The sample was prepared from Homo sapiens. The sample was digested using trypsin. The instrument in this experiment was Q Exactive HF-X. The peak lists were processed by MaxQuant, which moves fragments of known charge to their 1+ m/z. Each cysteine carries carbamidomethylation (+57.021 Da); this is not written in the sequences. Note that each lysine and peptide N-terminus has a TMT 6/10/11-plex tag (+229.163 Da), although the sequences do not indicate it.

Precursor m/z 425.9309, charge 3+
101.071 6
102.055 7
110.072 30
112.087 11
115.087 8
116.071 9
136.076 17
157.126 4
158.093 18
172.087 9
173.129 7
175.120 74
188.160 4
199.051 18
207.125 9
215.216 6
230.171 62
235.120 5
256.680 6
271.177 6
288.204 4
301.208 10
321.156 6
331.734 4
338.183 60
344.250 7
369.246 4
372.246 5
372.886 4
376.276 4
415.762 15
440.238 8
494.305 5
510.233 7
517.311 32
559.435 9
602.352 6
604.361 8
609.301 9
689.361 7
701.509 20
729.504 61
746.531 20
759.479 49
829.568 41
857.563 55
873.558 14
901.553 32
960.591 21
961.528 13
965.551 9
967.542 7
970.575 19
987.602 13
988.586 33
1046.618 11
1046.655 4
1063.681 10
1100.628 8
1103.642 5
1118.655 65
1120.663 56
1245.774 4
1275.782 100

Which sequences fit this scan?
KGDAASLR (confident, 99%)

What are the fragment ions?
  175.120 y1
  288.204 y2
  517.311 y5
  689.361 y7
  759.479 b3
  415.762 b4²⁺
  901.553 b5
  988.586 b6
  158.093 y1-NH3
  271.177 y2-NH3
  970.575 b6-H2O
  559.435 a1
  873.558 a5
  960.591 a6
  1275.782 precursor
  112.087 immonium R-NH3
  230.171 tag ion

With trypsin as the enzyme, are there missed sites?
Missed after K1; count 1.

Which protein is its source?
Gem-associated protein 5 (GEMIN5, Q8TEQ6), residues 1062 to 1069.

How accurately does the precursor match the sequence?
Error in ppm: -0.3 (calculated m/z 425.9310).